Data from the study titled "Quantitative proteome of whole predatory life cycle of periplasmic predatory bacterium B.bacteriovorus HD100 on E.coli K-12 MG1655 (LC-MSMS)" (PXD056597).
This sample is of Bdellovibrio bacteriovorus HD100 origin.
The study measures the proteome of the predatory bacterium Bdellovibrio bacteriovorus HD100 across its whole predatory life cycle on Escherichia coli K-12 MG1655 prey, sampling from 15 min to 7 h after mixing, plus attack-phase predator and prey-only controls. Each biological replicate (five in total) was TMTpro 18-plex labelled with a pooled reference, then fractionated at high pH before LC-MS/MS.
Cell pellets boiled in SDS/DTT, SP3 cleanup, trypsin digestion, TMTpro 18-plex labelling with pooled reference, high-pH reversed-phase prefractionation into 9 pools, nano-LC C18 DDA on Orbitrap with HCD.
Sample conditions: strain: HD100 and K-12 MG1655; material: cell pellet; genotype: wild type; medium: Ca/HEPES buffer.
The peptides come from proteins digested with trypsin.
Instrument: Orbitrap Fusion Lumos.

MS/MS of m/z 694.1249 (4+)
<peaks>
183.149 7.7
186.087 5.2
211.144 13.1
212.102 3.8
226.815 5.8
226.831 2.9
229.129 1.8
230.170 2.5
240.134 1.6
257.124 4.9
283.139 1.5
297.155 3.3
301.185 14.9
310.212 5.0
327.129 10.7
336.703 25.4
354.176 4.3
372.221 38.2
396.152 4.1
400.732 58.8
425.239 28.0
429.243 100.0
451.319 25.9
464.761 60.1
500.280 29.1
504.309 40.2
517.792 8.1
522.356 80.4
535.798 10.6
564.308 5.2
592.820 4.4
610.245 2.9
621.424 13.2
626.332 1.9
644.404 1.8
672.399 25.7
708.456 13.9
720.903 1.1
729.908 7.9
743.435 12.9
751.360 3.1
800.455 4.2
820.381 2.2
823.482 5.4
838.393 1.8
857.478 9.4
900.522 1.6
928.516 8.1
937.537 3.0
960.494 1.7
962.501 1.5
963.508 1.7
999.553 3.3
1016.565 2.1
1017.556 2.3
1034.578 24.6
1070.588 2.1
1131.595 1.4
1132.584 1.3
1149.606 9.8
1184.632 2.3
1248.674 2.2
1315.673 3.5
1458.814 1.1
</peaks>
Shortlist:
  (tmtpro)-GAAPAAGGAAAGGMPLVDPNDSVAK(tmtpro) [high]
Elemental formula: C107[13C]14H199N29[15N]4O38S
Monoisotopic mass: 2772.4726 Da
Share of listed intensity explained: 51%
Bonds covered: 18 of 24
From protein: High-potential iron-sulfur protein (Bd1802, Q6MM43)
Precursor neutral mass: 2772.470 Da
Order not fixed by the main ion series: G1-A3, P4-A5, P15-L16, P19-N20
Peaks accounted for: int(PL-CO) 183.15 | int(AGG) 186.09 | int(PL) 211.14 | int(PN) 212.10 | int(AAP) 240.13 | int(AAGG) 257.12 | int(PAAG) 297.16 | int(PLV) 310.21 | int(DPN) 327.13 | int(PAAGG) 354.18 | int(PLVD) 425.24 | y1 451.32 | b3 504.31 | y7²⁺ 517.79 | y2 522.36 | y3 621.42 | a5 644.40 | b5 672.40 | y4 708.46 | y11-H2O²⁺ 720.90 | y11²⁺ 729.91 | b6 743.44 | b7 800.46 | y5 823.48 | b8 857.48 | a9 900.52 | b9 928.52 | b10 999.55 | y7-H2O 1016.57 | y7-NH3 1017.56 | y7 1034.58 | b11 1070.59 | y8-H2O 1131.60 | y8-NH3 1132.58 | y8 1149.61 | b13 1184.63 | y9 1248.67 | b14 1315.67 | y11 1458.81